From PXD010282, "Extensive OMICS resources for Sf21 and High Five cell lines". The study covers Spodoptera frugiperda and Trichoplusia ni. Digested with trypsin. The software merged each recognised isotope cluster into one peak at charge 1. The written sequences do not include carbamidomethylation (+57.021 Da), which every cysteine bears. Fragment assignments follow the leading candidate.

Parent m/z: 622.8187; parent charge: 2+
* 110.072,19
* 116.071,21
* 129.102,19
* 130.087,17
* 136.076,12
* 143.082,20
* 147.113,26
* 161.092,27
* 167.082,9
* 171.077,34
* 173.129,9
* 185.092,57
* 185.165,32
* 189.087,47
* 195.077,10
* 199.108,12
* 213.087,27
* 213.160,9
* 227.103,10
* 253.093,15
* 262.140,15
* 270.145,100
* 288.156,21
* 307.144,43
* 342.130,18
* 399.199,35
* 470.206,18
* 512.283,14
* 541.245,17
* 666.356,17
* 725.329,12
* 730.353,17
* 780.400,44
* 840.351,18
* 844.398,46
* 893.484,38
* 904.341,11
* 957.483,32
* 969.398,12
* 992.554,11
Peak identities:
147.113 y1 +K
262.140 y2 +D
399.199 y3 +H
512.283 y4 +L
730.353 y6 +AM[+15.9949]
844.398 y7 +N
957.483 y8 +I
189.087 b2 +ST
288.156 b3 +V
129.102 y1-H2O
130.087 y1-NH3
666.356 y6-CH4SO
780.400 y7-CH4SO
893.484 y8-CH4SO
992.554 y9-CH4SO
171.077 b2-H2O
270.145 b3-H2O
161.092 a2
185.165 int VI-CO
213.160 int VI
253.093 int HD
110.072 imm(H)
Best candidate: STVINAM[+15.9949]LHDK [99%]
Modified residues: oxidation on M7 | Chemical formula: C52H89N15O18S | Intensity explained: 65% | Observed mass: 1243.623 Da | Residues the ladder does not order: S1-T2, A6-M7